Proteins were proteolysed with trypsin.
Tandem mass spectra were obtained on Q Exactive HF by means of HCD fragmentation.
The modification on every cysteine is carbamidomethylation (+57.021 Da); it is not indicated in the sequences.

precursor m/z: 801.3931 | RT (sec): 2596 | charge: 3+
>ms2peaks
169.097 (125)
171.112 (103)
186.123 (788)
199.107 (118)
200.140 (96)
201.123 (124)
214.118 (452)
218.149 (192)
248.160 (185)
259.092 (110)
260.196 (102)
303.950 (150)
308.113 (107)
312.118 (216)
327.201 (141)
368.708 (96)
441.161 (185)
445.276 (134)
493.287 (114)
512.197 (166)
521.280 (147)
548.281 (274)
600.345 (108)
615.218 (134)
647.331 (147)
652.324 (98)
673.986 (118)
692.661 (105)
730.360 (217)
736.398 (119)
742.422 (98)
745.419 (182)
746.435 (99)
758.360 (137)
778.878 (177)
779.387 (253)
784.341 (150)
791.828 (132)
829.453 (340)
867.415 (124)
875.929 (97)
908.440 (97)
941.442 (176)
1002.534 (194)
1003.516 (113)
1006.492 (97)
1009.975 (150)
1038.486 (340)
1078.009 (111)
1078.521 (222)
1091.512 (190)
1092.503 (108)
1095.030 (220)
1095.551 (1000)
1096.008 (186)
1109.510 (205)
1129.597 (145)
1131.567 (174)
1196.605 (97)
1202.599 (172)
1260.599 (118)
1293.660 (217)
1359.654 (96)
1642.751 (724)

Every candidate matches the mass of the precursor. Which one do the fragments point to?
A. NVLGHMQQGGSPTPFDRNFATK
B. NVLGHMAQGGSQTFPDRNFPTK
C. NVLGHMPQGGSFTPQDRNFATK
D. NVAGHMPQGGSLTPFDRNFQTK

NVLGHMQQGGSPTPFDRNFATK, listed as A. Series b and y, matched ions: 20 for A, 12 for B, 14 for C and 4 for D.

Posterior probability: 99%
Annotated peaks: 171.11 -> int LG; 186.12 -> a2; 199.11 -> int PT; 214.12 -> b2; 248.16 -> y2; 327.20 -> b3; 368.71 -> y6^2; 493.29 -> a5; 521.28 -> b5; 548.28 -> y9^2; 647.33 -> y11^2; 652.32 -> b6; 692.66 -> y19^3; 736.40 -> y6; 867.42 -> y16-NH3^2; 875.93 -> y16^2; 908.44 -> b8; 941.44 -> y17^2; 1009.98 -> y18^2; 1038.49 -> y19^2; 1078.01 -> b20^2; 1078.52 -> y9-NH3; 1091.51 -> b11-H2O; 1095.03 -> y20^2; 1095.55 -> y9; 1109.51 -> b11; 1196.61 -> y10; 1293.66 -> y11